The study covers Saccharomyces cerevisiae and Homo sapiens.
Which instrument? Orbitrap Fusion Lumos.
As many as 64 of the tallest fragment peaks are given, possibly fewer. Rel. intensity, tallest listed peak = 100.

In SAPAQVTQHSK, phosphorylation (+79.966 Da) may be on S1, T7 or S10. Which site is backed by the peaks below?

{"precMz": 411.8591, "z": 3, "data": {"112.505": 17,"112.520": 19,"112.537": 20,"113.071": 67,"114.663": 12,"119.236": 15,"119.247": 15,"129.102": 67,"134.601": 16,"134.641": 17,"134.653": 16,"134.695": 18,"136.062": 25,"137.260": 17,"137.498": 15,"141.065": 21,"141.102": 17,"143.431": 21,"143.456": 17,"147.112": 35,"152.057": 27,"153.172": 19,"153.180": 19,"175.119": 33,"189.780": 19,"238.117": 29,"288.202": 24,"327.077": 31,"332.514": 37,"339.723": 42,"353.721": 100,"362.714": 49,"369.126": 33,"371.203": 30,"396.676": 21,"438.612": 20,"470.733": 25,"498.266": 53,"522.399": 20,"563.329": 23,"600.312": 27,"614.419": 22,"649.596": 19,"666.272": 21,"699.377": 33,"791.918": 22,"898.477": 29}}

Ion(s) y9 2+ at 498.266, y6 at 699.377 and y8 at 898.477: match for S1, no match for T7. A fit to y3 at 371.203, y9 2+ at 498.266 and y6 at 699.377 is obtained with S1 and not with S10. The modified site is S1, giving S[Phospho]APAQVTQHSK.

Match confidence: 99%
Peak annotations: 129.102 [y1-H2O] | 141.065 [b2-H3PO4] | 147.112 [y1] | 238.117 [b3-H3PO4] | 332.514 [y9 3+] | 371.203 [y3] | 498.266 [y9 2+] | 600.312 [y5] | 699.377 [y6] | 898.477 [y8]